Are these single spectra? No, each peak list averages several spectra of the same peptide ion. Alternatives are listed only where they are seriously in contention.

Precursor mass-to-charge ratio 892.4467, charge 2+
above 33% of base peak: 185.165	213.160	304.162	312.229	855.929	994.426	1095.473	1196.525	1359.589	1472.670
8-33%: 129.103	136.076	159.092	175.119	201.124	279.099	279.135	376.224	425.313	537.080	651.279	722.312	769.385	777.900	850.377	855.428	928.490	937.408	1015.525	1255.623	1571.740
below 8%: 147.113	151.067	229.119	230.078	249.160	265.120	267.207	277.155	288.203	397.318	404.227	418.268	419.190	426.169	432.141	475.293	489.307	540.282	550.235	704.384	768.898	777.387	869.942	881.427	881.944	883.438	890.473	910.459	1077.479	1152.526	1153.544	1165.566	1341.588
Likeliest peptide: DLPGGTN[+0.9840]LSPEFHGLTK (0.90)
Modifications: deamidation on N7
Chemical formula: C79H122N20O27
Monoisotopic mass: 1782.8788 Da
Matched intensity: 7%
Organism: Escherichia coli
Residues the ladder does not order: D1-L2, P3-L8, P10-H13, G14-T16
Assigned peaks:
m/z 928.490: y8
m/z 1015.525: y9
m/z 129.103: y1-H2O
m/z 769.385: b8
m/z 201.124: a2
m/z 147.113: y1
m/z 883.438: prec-H2O^2+
m/z 418.268: y4
m/z 229.119: b2

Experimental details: The material is from Escherichia coli. Fragmentation: HCD.